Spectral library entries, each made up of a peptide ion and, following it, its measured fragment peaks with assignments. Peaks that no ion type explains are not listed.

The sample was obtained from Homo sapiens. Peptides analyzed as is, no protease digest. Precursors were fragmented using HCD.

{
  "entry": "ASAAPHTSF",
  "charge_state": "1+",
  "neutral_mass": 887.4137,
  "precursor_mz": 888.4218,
  "ms2": [[110.07, 11, "imm. H"], [230.11, 11, "b3"], [301.15, 14, "b4"], [318.16, 10, "PHT-H2O internal"], [336.17, 37, "PHT internal"], [423.20, 7, "PHTS internal"], [473.22, 18, "y4-H2O"], [491.23, 33, "y4"], [507.27, 18, "a6"], [517.25, 9, "b6-H2O"], [535.26, 21, "b6"], [570.27, 54, "y5-H2O"], [588.28, 100, "y5"], [608.31, 12, "a7"], [618.29, 11, "b7-H2O"], [636.31, 22, "b7"], [659.31, 8, "y6"], [870.41, 29, "precursor-H2O"]]
}
Est. probability: 99%